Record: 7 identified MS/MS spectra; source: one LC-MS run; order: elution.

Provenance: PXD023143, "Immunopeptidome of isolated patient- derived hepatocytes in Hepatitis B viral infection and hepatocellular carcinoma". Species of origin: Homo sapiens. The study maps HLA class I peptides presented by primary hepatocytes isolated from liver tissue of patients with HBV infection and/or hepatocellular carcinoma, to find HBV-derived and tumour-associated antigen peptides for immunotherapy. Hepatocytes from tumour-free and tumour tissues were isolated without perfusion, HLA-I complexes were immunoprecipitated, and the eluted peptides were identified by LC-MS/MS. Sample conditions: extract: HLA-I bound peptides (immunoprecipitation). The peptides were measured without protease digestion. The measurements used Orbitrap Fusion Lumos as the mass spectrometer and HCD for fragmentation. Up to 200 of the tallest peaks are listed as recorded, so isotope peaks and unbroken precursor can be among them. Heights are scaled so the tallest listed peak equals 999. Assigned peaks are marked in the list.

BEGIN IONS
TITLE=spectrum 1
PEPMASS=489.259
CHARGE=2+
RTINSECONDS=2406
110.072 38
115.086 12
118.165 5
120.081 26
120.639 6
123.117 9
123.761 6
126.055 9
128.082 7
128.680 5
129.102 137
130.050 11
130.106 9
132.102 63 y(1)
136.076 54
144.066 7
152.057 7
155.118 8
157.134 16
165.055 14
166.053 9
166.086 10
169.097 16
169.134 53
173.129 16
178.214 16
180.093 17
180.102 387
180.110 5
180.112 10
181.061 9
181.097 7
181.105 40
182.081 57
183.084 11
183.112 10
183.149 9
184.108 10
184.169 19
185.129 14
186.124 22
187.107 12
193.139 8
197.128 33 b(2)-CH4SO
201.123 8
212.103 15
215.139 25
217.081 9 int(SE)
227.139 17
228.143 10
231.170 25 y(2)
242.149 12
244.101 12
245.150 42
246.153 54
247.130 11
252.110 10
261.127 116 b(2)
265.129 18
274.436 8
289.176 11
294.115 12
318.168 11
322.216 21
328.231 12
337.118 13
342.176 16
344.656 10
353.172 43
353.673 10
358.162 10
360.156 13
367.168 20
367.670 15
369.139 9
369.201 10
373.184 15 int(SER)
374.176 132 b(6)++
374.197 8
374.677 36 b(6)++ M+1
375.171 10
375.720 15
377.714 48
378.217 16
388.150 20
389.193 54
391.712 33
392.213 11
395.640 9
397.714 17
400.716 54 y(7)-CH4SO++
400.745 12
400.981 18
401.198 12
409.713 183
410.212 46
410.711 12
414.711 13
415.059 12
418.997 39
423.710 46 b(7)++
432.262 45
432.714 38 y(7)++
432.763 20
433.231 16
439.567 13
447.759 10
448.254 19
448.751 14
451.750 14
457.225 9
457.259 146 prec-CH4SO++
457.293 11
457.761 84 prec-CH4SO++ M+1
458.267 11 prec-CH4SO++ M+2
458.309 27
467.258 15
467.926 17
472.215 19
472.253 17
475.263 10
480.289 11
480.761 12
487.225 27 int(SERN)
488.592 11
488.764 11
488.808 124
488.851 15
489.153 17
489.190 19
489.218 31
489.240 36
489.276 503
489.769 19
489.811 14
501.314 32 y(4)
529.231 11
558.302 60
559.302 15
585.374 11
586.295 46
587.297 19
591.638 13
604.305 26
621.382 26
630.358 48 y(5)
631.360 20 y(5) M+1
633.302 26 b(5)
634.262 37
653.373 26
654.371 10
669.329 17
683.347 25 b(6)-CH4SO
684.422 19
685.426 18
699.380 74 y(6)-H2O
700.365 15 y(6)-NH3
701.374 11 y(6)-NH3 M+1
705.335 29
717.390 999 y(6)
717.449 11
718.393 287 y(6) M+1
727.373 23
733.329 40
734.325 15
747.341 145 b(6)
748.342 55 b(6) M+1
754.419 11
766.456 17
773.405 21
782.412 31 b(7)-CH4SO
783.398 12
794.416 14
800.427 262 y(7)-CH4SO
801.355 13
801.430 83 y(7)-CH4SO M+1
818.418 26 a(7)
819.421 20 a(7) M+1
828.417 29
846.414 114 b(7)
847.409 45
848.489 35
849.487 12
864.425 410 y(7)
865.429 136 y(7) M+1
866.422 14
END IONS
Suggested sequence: IM(ox)SERNVL [99%]

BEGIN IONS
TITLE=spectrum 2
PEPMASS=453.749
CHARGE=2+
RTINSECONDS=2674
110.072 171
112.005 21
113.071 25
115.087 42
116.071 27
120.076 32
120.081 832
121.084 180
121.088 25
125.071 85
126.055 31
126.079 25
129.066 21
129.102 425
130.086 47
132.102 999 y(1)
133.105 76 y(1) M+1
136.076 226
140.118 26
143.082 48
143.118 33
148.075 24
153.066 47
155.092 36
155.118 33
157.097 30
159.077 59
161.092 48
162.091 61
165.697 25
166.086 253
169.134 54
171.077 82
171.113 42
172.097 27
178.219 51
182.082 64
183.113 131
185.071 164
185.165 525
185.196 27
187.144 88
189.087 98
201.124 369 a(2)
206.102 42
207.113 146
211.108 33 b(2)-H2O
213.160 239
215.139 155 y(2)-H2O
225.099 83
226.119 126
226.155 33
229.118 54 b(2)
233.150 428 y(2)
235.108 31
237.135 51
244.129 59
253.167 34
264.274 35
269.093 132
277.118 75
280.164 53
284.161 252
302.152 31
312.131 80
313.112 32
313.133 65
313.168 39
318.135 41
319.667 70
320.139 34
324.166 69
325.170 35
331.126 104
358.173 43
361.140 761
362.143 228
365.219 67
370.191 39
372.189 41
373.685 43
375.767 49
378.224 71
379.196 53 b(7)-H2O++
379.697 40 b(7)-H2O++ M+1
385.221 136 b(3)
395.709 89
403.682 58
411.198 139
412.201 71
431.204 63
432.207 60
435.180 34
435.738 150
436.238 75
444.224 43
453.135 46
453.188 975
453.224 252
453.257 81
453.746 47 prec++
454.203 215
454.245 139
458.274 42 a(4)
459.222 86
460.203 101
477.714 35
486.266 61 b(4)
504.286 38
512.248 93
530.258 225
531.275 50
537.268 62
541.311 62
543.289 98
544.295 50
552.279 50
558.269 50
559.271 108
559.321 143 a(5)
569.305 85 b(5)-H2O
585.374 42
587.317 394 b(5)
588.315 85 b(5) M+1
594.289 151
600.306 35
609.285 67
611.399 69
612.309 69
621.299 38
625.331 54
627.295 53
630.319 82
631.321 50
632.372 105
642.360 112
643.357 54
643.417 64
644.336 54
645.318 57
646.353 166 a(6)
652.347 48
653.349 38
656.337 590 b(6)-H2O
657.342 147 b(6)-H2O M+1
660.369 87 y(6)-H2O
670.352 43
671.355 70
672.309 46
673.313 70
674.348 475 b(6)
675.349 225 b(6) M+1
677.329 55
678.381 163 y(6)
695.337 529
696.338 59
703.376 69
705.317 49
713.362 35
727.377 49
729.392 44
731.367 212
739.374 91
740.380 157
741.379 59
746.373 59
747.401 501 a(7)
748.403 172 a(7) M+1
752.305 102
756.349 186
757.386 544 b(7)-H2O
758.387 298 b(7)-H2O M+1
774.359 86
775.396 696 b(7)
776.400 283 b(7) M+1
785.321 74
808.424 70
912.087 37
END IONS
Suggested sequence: DLRTTSTL [99%]

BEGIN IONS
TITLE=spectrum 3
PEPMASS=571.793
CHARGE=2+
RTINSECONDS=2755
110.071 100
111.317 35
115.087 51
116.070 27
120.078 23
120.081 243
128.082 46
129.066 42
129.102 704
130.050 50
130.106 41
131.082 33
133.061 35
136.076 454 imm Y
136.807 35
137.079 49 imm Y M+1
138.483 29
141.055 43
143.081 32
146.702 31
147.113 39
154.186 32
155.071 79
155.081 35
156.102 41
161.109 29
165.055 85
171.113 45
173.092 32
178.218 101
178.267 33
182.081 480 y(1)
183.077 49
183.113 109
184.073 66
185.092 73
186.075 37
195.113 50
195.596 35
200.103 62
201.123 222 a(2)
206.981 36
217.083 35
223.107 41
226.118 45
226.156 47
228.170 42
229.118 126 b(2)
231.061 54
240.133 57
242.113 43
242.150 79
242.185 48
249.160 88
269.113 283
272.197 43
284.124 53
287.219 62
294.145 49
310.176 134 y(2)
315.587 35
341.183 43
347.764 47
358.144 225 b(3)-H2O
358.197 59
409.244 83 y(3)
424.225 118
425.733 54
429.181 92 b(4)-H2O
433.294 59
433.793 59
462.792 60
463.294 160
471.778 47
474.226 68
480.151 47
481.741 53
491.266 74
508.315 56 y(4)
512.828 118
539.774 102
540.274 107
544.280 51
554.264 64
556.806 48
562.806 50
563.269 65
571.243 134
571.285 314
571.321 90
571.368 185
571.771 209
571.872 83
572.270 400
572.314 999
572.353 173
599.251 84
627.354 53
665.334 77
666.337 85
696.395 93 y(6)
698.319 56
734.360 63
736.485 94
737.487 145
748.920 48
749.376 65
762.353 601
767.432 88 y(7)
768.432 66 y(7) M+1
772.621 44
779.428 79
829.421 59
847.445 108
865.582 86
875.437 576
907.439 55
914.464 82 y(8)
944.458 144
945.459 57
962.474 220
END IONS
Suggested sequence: EVM(ox)ASTVVKY [99%]

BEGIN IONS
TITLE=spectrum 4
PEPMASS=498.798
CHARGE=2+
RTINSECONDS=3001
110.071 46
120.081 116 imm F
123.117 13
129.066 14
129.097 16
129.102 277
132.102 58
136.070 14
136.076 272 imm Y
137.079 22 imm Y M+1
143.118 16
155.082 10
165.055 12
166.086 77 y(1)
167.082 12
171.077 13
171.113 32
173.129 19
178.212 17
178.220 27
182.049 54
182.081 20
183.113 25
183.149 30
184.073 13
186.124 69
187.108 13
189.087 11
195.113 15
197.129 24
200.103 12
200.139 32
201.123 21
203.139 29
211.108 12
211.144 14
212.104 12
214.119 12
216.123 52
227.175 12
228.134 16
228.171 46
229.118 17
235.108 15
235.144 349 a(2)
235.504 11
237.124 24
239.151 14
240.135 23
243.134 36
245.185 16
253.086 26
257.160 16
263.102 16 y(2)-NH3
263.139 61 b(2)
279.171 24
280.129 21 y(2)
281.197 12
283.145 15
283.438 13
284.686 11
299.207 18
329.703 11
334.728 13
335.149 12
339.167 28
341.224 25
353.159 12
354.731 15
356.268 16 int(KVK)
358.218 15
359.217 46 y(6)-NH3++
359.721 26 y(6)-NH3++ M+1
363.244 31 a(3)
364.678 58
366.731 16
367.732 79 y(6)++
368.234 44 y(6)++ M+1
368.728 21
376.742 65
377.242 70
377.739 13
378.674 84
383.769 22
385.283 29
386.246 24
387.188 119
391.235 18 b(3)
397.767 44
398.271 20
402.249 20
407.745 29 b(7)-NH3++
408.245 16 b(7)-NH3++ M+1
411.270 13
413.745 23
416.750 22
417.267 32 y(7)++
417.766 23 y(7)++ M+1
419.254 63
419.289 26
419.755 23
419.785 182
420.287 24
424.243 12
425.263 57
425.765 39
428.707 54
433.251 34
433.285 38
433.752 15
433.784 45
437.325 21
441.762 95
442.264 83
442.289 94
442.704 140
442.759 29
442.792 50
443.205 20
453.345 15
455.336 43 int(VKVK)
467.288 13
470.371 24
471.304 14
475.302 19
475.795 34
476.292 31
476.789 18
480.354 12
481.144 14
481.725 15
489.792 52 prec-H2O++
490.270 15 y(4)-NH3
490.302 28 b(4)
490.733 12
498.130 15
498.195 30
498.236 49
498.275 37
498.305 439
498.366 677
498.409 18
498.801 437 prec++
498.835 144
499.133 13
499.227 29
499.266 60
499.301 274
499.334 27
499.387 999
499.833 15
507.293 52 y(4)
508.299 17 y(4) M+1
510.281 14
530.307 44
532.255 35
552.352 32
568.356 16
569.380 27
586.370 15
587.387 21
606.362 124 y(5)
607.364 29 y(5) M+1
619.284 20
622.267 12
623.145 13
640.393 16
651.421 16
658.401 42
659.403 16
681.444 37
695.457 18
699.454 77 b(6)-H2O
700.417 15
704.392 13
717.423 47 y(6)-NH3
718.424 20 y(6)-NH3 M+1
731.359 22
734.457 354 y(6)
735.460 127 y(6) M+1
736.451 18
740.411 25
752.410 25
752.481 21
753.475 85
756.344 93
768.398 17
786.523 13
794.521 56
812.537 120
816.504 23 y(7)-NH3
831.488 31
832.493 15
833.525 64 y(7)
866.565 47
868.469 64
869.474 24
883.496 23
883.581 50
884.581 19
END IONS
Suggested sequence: YVKVKVNF [99%]

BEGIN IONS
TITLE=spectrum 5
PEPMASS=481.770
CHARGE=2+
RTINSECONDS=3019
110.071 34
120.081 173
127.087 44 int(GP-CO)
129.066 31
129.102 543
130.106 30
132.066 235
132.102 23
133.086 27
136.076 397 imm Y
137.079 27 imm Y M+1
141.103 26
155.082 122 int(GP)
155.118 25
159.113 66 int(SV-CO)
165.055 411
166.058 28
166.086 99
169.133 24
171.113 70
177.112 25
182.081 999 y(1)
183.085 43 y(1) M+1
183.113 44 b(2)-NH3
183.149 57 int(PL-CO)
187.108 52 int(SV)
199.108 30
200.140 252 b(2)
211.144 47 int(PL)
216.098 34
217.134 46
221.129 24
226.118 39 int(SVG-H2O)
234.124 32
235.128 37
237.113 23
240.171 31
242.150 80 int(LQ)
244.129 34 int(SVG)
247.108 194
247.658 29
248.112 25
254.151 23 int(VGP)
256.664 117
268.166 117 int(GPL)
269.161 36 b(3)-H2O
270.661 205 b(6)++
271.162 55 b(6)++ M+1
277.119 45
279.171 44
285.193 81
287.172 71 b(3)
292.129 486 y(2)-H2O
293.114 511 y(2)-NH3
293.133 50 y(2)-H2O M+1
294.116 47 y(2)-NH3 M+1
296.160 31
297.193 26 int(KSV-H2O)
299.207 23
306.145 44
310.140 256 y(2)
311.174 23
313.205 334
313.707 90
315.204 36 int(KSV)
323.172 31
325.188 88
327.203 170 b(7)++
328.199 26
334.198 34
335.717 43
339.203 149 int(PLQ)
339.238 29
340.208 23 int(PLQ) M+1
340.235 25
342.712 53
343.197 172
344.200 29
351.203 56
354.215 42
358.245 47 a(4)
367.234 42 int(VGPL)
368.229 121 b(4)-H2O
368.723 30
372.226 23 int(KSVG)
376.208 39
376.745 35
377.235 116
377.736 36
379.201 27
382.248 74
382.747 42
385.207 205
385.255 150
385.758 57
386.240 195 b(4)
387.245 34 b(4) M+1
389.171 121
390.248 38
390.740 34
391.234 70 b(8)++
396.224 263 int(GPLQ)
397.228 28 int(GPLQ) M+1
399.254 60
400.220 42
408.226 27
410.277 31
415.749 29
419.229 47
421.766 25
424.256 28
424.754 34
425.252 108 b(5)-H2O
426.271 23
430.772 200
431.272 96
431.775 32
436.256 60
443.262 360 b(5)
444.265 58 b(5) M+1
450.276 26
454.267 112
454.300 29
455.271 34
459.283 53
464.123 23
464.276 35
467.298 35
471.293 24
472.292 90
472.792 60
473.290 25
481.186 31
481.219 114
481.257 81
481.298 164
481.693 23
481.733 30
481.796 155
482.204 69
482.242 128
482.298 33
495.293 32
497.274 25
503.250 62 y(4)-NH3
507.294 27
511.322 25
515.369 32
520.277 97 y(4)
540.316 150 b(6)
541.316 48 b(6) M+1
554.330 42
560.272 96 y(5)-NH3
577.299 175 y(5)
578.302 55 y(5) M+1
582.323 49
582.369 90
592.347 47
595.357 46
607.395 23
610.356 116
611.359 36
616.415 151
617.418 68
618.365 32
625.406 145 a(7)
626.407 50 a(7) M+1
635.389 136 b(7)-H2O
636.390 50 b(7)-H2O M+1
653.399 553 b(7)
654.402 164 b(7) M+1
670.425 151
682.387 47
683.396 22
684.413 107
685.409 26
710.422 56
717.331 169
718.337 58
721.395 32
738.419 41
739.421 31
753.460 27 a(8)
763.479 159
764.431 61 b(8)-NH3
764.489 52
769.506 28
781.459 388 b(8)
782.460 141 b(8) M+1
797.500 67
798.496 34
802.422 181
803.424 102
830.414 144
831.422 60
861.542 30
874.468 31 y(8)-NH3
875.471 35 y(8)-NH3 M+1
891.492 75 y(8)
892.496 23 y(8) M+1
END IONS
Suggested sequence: AKSVGPLQY [99%]

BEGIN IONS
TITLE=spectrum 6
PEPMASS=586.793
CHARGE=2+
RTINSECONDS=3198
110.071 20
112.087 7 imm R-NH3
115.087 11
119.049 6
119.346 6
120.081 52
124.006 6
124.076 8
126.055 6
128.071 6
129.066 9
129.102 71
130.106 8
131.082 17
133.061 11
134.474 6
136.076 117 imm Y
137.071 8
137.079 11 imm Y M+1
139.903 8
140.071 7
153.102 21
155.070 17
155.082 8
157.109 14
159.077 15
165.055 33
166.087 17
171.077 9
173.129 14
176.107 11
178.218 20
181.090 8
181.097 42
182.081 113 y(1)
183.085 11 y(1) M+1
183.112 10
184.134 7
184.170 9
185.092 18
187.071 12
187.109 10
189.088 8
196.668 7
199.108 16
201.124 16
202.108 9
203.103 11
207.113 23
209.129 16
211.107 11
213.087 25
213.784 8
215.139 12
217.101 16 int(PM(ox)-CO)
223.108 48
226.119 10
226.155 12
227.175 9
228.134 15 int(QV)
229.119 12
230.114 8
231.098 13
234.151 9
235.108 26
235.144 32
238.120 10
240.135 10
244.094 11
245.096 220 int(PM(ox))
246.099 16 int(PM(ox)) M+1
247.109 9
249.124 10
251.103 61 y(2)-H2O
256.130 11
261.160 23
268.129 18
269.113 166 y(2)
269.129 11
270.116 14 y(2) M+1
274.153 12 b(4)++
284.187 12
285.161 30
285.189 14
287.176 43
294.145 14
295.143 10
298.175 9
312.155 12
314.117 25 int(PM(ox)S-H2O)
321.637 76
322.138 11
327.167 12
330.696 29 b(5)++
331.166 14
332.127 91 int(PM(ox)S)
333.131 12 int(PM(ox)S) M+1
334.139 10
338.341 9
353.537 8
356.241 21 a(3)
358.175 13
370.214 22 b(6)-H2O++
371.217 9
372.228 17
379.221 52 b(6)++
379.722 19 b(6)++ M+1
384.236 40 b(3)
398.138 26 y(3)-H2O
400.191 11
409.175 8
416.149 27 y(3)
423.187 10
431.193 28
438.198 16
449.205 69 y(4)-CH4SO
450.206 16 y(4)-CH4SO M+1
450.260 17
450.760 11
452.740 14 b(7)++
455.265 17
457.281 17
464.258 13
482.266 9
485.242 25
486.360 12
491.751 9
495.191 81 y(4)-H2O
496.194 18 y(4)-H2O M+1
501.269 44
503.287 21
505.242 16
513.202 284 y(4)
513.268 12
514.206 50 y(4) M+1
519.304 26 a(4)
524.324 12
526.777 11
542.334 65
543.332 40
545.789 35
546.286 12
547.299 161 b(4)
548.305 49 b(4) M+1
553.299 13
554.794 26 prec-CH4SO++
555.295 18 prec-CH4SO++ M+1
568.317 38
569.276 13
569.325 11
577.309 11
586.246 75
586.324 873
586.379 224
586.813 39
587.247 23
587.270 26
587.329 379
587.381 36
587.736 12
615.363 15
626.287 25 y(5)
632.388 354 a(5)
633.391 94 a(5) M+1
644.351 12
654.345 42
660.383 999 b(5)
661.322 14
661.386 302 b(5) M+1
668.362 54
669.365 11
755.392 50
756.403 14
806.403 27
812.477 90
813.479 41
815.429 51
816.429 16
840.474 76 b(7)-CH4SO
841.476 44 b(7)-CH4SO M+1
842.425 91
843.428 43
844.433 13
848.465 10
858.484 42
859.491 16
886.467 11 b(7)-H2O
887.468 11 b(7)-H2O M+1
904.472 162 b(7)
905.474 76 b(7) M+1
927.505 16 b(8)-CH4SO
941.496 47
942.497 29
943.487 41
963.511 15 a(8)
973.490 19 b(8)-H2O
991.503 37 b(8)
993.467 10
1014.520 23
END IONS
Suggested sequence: RQVYLPM(ox)SY [99%]

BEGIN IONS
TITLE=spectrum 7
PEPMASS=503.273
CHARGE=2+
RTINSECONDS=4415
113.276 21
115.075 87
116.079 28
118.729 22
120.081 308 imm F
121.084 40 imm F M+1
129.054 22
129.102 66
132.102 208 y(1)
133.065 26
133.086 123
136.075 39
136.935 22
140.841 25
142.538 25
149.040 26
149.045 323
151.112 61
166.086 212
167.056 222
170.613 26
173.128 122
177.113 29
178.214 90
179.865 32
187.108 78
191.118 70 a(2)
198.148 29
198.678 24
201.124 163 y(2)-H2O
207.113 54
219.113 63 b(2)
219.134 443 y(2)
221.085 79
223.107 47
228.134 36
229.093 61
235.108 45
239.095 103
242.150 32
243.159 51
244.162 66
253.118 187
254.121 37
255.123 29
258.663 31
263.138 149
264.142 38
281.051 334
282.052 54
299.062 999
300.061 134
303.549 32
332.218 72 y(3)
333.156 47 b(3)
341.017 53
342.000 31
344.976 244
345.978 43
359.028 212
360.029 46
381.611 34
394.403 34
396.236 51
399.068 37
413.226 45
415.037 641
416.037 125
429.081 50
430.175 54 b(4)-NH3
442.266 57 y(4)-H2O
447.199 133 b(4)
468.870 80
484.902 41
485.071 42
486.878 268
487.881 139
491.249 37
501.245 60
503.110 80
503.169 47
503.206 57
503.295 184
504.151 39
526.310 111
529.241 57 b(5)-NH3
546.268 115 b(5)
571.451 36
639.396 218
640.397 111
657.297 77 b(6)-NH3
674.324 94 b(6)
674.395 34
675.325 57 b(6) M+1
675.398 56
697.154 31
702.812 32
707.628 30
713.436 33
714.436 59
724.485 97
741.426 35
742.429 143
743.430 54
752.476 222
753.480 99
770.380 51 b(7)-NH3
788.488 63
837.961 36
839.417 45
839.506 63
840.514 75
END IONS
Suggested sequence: FANNVQLSL [99%]